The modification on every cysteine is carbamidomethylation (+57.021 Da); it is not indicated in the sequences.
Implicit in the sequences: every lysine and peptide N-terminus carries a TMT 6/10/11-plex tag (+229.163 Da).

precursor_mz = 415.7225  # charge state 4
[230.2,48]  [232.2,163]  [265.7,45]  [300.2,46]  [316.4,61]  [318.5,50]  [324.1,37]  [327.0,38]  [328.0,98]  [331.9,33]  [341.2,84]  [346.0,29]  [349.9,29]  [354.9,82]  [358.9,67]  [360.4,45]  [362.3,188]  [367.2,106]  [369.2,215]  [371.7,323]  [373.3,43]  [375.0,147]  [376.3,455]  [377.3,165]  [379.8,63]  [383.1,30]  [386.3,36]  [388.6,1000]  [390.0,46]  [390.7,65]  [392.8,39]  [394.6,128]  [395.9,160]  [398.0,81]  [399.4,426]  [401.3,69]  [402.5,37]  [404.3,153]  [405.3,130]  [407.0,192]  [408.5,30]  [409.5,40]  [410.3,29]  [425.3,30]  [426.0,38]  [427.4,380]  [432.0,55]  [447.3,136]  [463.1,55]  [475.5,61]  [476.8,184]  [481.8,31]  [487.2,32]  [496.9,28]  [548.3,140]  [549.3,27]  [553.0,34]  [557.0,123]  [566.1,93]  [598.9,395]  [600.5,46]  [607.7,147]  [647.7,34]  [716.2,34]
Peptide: HYGEHVCTAK (0.99)
Modifications: only the fixed ones
Error: +0.3 ppm
Explained intensity: 34%
Bonds covered: 8 of 9
Taxon: Homo sapiens
Precursor neutral mass: 1658.861 Da
Order not shown by the fragments: G3-E4
Assigned peaks: 376.3 = y1 | 427.4 = b5²⁺ | 371.7 = b7³⁺ | 476.8 = b6²⁺ | 377.3 = y1 isotope | 404.3 = y5²⁺ | 607.7 = b8²⁺ | 548.3 = y3 | 447.3 = y2 | 557.0 = b7²⁺ or y8-H2O²⁺ | 367.2 = b1 | 566.1 = y8²⁺ | 354.9 = y4²⁺ | 716.2 = b4 | 549.3 = y3 isotope

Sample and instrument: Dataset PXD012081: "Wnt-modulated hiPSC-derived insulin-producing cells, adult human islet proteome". The material is from Homo sapiens. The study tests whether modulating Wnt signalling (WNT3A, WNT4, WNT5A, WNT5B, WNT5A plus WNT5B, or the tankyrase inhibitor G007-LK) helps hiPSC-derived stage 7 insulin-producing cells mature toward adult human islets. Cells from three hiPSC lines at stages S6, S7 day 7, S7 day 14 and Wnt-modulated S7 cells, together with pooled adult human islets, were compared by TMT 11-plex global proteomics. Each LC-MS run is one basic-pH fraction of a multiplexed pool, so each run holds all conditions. Digestion enzyme: trypsin. The measurements used Orbitrap Fusion as the mass spectrometer and CID for fragmentation. The fragment scans are low resolution (about ±0.5 m/z).